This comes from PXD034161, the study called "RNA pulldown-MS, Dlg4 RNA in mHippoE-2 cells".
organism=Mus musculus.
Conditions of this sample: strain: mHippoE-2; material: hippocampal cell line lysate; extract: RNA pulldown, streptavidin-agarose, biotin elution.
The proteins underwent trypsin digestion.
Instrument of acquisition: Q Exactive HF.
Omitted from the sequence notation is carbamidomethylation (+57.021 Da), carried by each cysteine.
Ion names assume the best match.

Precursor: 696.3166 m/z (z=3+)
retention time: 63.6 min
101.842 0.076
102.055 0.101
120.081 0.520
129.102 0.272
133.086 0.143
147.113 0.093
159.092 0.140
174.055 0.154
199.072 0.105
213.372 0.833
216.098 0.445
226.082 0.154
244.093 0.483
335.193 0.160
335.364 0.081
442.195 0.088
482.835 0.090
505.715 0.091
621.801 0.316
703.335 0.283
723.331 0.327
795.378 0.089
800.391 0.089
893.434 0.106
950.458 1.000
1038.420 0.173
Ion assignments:
950.458 y9
120.081 F immonium
244.093 b2
216.098 a2
723.331 y6
129.102 y1-H2O
1038.420 b9
335.193 y3
226.082 b2-H2O
893.434 y8
102.055 E immonium
147.113 y1
800.391 y15^2
Call: NEEDAGKM(ox)FVGGLSWDTSK [0.90]
Calculated monoisotopic mass: 2085.9313 Da
Precursor error: -1.6 ppm
Matched intensity: 61%
Neutral mass: 2085.928 Da